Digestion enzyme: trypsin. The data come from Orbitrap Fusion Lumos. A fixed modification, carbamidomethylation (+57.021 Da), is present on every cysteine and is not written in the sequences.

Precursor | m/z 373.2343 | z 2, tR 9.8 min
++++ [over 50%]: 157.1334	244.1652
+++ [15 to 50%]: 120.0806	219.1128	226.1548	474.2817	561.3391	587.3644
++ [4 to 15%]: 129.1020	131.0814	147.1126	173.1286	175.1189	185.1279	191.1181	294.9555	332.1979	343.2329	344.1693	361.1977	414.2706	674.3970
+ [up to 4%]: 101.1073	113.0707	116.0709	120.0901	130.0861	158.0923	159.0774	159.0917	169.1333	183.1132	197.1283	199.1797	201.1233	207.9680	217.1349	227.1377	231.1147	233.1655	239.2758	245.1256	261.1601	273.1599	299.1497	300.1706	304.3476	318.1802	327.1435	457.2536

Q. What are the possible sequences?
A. ALFAVPK
Chance of being right: 0.98

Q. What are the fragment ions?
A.
  101.1073 K immonium
  120.0806 F immonium
  129.1020 y1-H2O
  130.0861 y1-NH3
  147.1126 y1
  157.1334 a2
  169.1333 int(VP-CO)
  185.1279 b2
  191.1181 int(FA-CO)
  197.1283 int(VP)
  219.1128 int(FA)
  226.1548 y2-H2O
  227.1377 y2-NH3
  233.1655 int(LF-CO)
  244.1652 y2
  261.1601 int(LF)
  318.1802 int(FAV)
  332.1979 b3
  343.2329 y3
  414.2706 y4
  561.3391 y5

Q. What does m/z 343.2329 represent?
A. The ion y3 accounts for m/z 343.2329: the last 3 residues (VPK), charge 1+.

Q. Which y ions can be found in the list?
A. y1, y2, y3, y4 and y5.

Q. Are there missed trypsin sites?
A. It has none.

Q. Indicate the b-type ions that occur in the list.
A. b2 and b3.